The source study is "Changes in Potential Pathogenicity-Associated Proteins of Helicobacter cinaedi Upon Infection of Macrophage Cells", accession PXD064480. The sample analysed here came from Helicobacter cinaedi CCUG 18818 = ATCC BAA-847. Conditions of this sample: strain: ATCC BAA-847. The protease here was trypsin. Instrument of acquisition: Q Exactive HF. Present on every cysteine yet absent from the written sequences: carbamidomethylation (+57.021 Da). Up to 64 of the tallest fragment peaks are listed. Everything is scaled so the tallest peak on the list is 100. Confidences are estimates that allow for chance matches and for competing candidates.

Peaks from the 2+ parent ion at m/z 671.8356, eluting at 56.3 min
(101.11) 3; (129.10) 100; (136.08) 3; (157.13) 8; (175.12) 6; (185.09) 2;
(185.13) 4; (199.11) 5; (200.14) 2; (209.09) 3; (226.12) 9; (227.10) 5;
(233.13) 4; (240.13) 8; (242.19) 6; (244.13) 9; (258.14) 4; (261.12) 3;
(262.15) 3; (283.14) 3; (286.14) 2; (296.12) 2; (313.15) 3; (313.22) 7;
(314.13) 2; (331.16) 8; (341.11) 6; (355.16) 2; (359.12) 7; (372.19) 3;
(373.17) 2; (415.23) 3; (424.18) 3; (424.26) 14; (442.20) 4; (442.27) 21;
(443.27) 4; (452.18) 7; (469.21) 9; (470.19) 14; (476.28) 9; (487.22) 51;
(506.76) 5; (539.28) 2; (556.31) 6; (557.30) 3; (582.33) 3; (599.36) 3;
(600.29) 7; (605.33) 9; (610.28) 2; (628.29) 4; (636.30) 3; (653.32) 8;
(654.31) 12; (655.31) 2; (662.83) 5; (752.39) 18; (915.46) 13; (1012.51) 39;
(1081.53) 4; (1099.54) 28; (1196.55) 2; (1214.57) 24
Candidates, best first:
1. KDSPYFETISR (prob. 0.99)
Molecular formula: C60H91N15O20
Monoisotopic mass: 1341.6565 Da
Mass error: +0.1 ppm
Matched intensity: 36%
Cleavages seen: 9 of 10
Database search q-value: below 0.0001
Protein match: Porphobilinogen deaminase (hemC, A0AAI8MMN7)
Location: 214-224
Organism: Helicobacter cinaedi
Precursor neutral mass: 1341.657 Da
Residues the ladder does not order: T8-I9
Ions assigned: {"1012.51": "y8", "1099.54": "y9", "1214.57": "y10", "752.39": "y6", "915.46": "y7", "605.33": "y5", "226.12": "b2-H2O", "476.28": "y4", "244.13": "b2", "331.16": "b3", "175.12": "y1", "662.83": "precursor-H2O++", "227.10": "b2-NH3", "506.76": "y8++", "1081.53": "b9", "313.15": "b3-H2O", "101.11": "a1", "136.08": "imm(Y)", "262.15": "y2", "314.13": "b3-NH3", "1196.55": "y10-H2O"}